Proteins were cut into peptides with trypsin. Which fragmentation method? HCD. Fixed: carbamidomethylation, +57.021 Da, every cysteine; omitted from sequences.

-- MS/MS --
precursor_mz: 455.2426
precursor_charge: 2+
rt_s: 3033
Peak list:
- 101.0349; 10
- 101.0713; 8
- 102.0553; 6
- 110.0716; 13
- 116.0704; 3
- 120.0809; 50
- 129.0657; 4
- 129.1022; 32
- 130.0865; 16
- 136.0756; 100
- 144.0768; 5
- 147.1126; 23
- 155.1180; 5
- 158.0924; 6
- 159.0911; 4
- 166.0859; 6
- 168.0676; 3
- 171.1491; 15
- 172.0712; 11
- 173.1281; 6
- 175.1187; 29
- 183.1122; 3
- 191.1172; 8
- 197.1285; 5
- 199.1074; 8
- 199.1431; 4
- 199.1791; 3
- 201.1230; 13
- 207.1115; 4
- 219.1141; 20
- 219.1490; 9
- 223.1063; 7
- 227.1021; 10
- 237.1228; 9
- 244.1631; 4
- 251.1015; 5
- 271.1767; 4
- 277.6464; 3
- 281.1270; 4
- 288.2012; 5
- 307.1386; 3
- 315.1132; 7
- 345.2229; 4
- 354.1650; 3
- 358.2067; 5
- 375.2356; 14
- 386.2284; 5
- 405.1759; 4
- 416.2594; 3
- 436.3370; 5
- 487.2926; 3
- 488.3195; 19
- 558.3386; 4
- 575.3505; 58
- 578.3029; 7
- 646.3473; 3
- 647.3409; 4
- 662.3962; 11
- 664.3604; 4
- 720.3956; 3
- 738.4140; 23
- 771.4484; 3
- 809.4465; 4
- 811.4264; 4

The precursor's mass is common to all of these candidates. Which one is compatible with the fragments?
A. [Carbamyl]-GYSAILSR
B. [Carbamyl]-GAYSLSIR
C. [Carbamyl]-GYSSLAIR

B: [Carbamyl]-GAYSLSIR. Matches (b and y ions) = 5 for A, 9 for B and 4 for C.

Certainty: firm, 99%
Peaks accounted for:
- 175.1187: y1
- 288.2012: y2
- 375.2356: y3
- 488.3195: y4
- 575.3505: y5
- 738.4140: y6
- 809.4465: y7
- 101.0349: b1
- 172.0712: b2
- 158.0924: y1-NH3
- 271.1767: y2-NH3
- 358.2067: y3-NH3
- 720.3956: y6-H2O
- 144.0768: a2
- 307.1386: a3
- 173.1281: internal SL-CO
- 183.1122: internal SL-H2O
- 201.1230: internal SL
- 223.1063: internal YS-CO
- 251.1015: internal YS
- 136.0756: Imm-Y